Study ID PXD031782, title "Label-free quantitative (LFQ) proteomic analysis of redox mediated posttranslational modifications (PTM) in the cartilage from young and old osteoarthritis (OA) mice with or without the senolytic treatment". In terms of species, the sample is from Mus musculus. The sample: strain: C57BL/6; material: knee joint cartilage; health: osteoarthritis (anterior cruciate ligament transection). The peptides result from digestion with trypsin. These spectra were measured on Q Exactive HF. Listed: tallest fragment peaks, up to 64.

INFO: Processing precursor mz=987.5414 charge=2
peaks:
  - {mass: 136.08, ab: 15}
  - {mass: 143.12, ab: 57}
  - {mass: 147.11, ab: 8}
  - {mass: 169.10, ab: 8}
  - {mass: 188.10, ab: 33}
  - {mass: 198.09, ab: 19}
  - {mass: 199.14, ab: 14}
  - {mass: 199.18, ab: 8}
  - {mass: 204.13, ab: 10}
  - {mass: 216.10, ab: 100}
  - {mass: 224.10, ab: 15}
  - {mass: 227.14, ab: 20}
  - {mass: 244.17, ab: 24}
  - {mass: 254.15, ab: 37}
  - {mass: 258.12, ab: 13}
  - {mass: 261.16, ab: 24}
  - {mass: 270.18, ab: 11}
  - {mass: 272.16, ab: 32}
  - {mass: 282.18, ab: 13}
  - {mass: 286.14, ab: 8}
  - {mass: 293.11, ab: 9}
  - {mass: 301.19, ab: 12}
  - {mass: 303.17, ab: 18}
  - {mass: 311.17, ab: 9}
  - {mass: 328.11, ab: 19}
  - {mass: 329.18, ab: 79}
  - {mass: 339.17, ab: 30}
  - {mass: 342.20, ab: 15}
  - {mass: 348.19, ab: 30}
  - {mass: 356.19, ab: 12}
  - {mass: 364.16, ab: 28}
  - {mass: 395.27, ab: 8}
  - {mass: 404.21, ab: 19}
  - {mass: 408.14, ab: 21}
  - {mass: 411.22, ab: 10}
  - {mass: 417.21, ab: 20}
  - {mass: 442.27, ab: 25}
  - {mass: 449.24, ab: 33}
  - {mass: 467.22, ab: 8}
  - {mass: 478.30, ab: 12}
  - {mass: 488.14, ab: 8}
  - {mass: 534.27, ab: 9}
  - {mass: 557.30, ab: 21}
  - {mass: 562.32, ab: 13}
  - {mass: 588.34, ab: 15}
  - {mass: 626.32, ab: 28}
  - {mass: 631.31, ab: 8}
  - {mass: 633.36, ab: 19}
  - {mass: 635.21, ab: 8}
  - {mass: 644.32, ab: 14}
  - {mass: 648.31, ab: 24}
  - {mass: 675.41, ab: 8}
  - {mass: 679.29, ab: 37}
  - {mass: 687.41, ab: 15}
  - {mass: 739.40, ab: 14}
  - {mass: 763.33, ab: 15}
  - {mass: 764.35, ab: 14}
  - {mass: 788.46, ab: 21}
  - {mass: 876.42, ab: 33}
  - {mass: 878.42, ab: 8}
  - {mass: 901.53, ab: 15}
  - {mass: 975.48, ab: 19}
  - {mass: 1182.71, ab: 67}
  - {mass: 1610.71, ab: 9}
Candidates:
1. [Carbamidomethyl]-ITYEDLPAIITIQDAIK (tentative)
Measured neutral mass: 1973.068 Da
Peak annotations: 136.08 immonium Y; 143.12 a1; 147.11 y1; 244.17 a2; 254.15 b2-H2O; 272.16 b2; 282.18 LPA internal; 395.27 LPAI internal; 408.14 YED internal; 417.21 b3-H2O; 442.27 y8-H2O^2+; 557.30 y5-NH3; 679.29 b5; 687.41 y6; 788.46 y7; 901.53 y8; 1182.71 y11